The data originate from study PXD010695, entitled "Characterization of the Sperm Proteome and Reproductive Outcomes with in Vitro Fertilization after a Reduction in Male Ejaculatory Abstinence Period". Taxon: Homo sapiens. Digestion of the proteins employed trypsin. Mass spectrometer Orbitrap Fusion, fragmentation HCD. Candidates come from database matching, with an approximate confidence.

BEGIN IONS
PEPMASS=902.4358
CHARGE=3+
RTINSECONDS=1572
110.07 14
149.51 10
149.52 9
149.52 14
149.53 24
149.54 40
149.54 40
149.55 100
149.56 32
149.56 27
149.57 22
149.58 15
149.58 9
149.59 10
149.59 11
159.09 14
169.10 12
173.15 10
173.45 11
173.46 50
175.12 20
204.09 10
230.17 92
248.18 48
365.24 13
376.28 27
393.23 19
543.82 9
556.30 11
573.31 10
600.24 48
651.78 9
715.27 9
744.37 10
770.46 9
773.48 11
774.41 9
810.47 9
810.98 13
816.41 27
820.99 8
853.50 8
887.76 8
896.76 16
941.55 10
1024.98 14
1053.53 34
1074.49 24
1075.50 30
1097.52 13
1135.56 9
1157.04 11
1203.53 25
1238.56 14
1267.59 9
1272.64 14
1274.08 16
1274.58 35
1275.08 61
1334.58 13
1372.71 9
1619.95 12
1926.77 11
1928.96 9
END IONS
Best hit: no confident match